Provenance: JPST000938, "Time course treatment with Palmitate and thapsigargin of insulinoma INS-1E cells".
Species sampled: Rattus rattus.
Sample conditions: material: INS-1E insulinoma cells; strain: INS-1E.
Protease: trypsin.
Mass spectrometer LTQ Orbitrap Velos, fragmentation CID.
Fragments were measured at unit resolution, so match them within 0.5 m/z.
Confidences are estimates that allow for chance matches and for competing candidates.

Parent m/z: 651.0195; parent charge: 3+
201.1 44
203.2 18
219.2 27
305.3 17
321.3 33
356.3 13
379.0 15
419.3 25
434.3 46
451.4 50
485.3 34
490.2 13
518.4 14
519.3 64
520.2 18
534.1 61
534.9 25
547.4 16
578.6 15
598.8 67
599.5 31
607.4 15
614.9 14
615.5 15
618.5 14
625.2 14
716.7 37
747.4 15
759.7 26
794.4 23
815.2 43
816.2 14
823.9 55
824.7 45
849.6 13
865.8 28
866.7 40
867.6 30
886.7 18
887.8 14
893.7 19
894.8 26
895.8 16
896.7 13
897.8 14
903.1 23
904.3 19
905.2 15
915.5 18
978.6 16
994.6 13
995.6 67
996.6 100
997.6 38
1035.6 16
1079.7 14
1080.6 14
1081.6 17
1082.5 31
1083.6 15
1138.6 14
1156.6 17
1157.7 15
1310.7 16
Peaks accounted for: [(485.3, "y(3)"), (321.3, "y(4)^2"), (379.0, "y(5)^2"), (759.7, "y(9)^2"), (434.3, "b(1)"), (866.7, "b(2)"), (534.1, "b(4)^2"), (598.8, "b(5)^2"), (1310.7, "b(6)"), (815.2, "b(8)^2"), (305.3, "y(2)-NH3"), (849.6, "b(2)-NH3")]
First choice: [+304.2054]-EK[+304.2054]AEEDRYFR
Estimated probability: 99%
Elemental formula: C72[13C]14H135N23[15N]2O26 | Monoisotopic mass: 1950.0420 Da | Matched intensity: 24% | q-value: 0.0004